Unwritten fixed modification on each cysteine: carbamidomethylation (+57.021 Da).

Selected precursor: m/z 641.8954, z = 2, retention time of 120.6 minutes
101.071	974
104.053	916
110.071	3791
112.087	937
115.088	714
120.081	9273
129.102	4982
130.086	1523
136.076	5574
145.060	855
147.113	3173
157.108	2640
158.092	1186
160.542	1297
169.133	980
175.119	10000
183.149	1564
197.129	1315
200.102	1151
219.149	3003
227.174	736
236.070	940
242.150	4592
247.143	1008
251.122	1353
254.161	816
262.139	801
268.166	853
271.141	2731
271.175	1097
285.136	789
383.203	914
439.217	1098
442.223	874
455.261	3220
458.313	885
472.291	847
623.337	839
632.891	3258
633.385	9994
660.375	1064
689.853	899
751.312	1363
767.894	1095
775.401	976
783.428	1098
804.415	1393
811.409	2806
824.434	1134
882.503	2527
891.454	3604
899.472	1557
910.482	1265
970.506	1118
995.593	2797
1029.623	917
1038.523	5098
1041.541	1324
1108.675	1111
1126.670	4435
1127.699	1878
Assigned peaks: y1 at 175.119 | y9 at 1029.623 | y10 at 1126.670 | b2 at 254.161 | b3 at 383.203 | b7 at 783.428 | b8 at 882.503 | b9 at 995.593 | b10 at 1108.675 | y1-H2O at 157.108 | y1-NH3 at 158.092 | y2-NH3 at 271.175 | prec-H2O^2 at 632.891 | prec-NH3^2 at 633.385 | immonium R-NH3 at 112.087
ID: RPELLSSVLLR (prob. 99%)
PTMs: none; Chemical formula: C57H103N17O16; Share of listed intensity explained: 33%; Bond coverage: 7 of 10; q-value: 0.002; Measured neutral mass: 1281.776 Da

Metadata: Digest: trypsin. MS/MS acquired on Q Exactive.